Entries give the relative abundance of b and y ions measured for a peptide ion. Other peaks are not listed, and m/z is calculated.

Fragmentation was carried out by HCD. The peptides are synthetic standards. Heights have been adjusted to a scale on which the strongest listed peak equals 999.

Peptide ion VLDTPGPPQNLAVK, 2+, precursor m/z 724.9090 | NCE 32
[147.113 140] "y1+"
[213.160 420] "b2+"
[246.181 80] "y2+"
[317.218 80] "y3+"
[328.187 370] "b3+"
[385.232 20] "y7++"
[429.234 240] "b4+"
[430.302 30] "y4+"
[433.758 509] "y8++"
[462.269 50] "y9++"
[510.795 799] "y10++"
[526.287 10] "b5+"
[544.345 50] "y5+"
[561.319 160] "y11++"
[583.309 10] "b6+"
[672.404 20] "y6+"
[769.457 170] "y7+"
[777.414 30] "b8+"
[866.509 410] "y8+"
[923.531 280] "y9+"
[1020.584 999] "y10+"
[1121.631 60] "y11+"
[1236.658 150] "y12+"

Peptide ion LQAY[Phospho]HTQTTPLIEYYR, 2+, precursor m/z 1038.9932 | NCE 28
[175.119 160] "y1+"
[242.150 210] "b2+"
[313.187 160] "b3+"
[338.182 100] "y2+"
[501.246 300] "y3+"
[556.217 220] "b4+"
[630.288 420] "y4+"
[693.276 320] "b5+"
[743.372 180] "y5+"
[761.388 250] "y12++"
[794.323 260] "b6+"
[856.456 20] "y6+"
[882.903 230] "y13++"
[918.422 350] "y14++"
[922.382 180] "b7+"
[953.509 999] "y7+"
[982.451 20] "y15++"
[1023.430 120] "b8+"
[1054.557 370] "y8+"
[1124.477 140] "b9+"
[1155.604 490] "y9+"
[1283.663 460] "y10+"
[1334.614 60] "b11+"
[1384.711 559] "y11+"
[1447.698 110] "b12+"
[1521.770 230] "y12+"
[1576.741 60] "b13+"
[1835.836 60] "y14+"

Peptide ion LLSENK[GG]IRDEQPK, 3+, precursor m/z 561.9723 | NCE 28
[227.175 80] "b2+"
[244.166 50] "y2+"
[501.267 20] "y4+"
[621.333 40] "y9++"
[685.855 60] "y10++"
[729.371 999] "y11++"
[785.913 190] "y12++"

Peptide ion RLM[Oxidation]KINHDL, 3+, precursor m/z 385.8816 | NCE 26
[132.102 324] "y1+"
[209.118 108] "b3++"
[247.129 324] "y2+"
[270.192 243] "b2+"
[306.161 81] "y5++"
[329.707 81] "b5++"
[370.208 27] "y6++"
[384.188 203] "y3+"
[417.228 283] "b3+"
[455.258 999] "b7++"
[498.231 500] "y4+"
[512.771 837] "b8++"
[545.323 324] "b4+"
[611.315 270] "y5+"
[658.407 40] "b5+"
[739.410 108] "y6+"
[772.450 54] "b6+"

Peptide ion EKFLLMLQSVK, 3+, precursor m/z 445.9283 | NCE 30
[147.113 290] "y1+"
[246.181 90] "y2+"
[258.145 170] "b2+"
[287.682 60] "y5++"
[333.213 380] "y3+"
[405.213 80] "b3+"
[461.272 460] "y4+"
[518.297 280] "b4+"
[574.356 999] "y5+"
[631.381 170] "b5+"
[705.396 669] "y6+"
[762.422 100] "b6+"
[818.480 30] "y7+"

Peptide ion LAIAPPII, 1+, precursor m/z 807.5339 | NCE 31
[185.128 20] "b2+"
[245.186 10] "y2+"
[298.213 60] "b3+"
[342.239 100] "y3+"
[369.250 10] "b4+"
[439.292 999] "y4+"
[466.302 20] "b5+"
[510.329 30] "y5+"
[563.355 10] "b6+"
[676.439 20] "b7+"

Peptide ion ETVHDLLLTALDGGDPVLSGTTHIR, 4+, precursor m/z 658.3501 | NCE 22
[461.256 50] "b8++"
[511.779 100] "b9++"
[513.271 100] "y15+++"
[536.950 30] "y16+++"
[540.812 160] "y10++"
[547.298 110] "b10++"
[570.632 50] "y17+++"
[598.325 30] "y11++"
[603.840 80] "b11++"
[608.327 20] "y18+++"
[626.836 90] "y12++"
[655.347 490] "y13++"
[661.354 40] "b12++"
[684.379 30] "y6+"
[695.336 20] "b6+"
[712.860 999] "y14++"
[769.402 470] "y15++"
[771.411 70] "y7+"
[804.921 180] "y16++"
[808.420 130] "b7+"
[855.444 130] "y17++"
[884.495 20] "y8+"
[921.504 130] "b8+"
[1022.552 60] "b9+"
[1080.616 20] "y10+"
[1093.589 80] "b10+"